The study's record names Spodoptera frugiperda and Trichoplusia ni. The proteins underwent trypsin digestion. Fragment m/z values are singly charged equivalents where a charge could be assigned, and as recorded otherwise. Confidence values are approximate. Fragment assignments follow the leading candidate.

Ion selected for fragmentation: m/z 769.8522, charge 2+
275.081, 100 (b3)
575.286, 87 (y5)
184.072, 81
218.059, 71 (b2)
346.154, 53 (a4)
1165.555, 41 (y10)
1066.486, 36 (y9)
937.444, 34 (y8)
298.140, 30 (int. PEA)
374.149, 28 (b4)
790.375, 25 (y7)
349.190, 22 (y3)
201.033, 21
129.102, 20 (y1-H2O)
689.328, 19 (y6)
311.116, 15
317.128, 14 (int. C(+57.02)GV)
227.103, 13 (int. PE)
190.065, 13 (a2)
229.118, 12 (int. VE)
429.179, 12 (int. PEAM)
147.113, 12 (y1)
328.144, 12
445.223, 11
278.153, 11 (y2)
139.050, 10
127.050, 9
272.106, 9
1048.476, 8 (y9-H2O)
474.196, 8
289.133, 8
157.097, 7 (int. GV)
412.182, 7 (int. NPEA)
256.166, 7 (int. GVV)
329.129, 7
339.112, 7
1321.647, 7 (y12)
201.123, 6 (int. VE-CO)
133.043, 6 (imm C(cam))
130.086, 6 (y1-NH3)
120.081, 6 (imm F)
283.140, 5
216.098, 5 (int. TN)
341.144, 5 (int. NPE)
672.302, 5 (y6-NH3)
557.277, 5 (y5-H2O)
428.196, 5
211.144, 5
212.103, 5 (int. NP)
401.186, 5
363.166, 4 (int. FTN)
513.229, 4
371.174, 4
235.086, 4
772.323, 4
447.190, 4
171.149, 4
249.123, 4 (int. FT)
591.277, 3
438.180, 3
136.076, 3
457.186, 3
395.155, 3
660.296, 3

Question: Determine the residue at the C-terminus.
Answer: Lysine, symbol K.

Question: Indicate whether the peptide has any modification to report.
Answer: Yes, carbamidomethylation on C2.

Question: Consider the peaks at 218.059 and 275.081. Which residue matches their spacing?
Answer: The spacing comes out at 57.022. That corresponds to glycine (G), residue mass 57.021.

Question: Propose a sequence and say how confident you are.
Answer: GC(+57.02)GVVEFTNPEAMK
Chance of being right: 0.99

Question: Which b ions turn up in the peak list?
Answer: b2, b3 and b4.

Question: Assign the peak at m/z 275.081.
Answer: m/z: 275.081 | Ion: b3 | Description: the first 3 residues (GCG), charge 1+

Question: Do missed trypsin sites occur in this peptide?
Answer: Missed sites: 0.

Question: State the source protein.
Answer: Myelin expression factor 2 isoform X1 (LOC118273990, A0A9R0DBK3, Spodoptera frugiperda), residues 80 to 93.